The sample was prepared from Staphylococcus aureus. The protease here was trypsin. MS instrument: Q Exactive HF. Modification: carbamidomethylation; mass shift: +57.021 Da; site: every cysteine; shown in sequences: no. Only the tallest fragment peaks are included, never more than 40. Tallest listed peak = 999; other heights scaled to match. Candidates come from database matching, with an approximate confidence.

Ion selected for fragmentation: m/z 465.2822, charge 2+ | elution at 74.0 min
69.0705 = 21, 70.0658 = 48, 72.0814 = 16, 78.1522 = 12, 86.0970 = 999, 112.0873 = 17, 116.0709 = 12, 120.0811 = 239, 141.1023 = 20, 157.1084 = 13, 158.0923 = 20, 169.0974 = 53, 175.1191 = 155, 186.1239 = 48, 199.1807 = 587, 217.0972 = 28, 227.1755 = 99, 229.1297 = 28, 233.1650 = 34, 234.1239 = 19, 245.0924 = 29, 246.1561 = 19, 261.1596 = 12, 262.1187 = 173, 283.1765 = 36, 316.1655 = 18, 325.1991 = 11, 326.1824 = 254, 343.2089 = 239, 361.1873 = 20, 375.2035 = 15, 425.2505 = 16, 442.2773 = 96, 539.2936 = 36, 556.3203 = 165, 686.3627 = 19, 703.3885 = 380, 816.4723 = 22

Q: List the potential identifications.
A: LIFNVPAR (99%)

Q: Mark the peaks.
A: 175.1191 = y1 | 246.1561 = y2 | 343.2089 = y3 | 442.2773 = y4 | 556.3203 = y5 | 703.3885 = y6 | 816.4723 = y7 | 227.1755 = b2 | 157.1084 = y1-H2O | 158.0923 = y1-NH3 | 229.1297 = y2-NH3 | 325.1991 = y3-H2O | 326.1824 = y3-NH3 | 425.2505 = y4-NH3 | 539.2936 = y5-NH3 | 686.3627 = y6-NH3 | 199.1807 = a2 | 141.1023 = int(PA-CO) | 169.0974 = int(PA) | 233.1650 = int(IF-CO) | 234.1239 = int(FN-CO) | 261.1596 = int(IF) | 262.1187 = int(FN) | 361.1873 = int(FNV) | 375.2035 = int(IFN) | 70.0658 = Imm-P | 72.0814 = Imm-V | 86.0970 = Imm-L/I | 112.0873 = Imm-R-NH3 | 120.0811 = Imm-F

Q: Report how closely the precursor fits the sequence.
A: Computed m/z 465.2820, giving +0.4 ppm error.

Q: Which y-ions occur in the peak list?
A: y1, y2, y3, y4, y5, y6 and y7.